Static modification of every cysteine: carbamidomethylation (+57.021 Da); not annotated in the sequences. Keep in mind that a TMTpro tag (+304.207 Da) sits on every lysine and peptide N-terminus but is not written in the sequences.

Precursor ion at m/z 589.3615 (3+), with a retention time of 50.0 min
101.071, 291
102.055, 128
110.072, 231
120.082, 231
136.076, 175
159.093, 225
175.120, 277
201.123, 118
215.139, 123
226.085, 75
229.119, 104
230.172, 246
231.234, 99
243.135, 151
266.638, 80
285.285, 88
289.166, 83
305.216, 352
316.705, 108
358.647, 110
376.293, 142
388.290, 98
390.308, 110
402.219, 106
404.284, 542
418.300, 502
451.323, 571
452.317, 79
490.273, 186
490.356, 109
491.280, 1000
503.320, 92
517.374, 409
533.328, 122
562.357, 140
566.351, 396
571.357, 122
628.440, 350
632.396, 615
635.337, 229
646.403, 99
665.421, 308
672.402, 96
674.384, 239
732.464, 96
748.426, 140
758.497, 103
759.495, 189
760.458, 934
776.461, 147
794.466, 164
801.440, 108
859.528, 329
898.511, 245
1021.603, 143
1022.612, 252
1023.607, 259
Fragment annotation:
451.323 → y1
566.351 → y2
665.421 → y3
794.466 → y4
404.284 → b1
517.374 → b2
632.396 → b3
760.458 → b4
859.528 → b5
376.293 → a1
732.464 → a4
101.071 → immonium Q
102.055 → immonium E
305.216 → intact tag
Sequences that fit:
1. VLDQVLEVDK (confidence 0.99)
Theoretical neutral mass: 1765.0482 Da | Intensity explained: 40% | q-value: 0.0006 | Organism: Mus musculus | Neutral mass: 1765.063 Da

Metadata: Sampled organism(s): Mus musculus. The sample: material: medial prefrontal cortex. Proteolysis: trypsin. What were the spectra measured on? Orbitrap Fusion Lumos.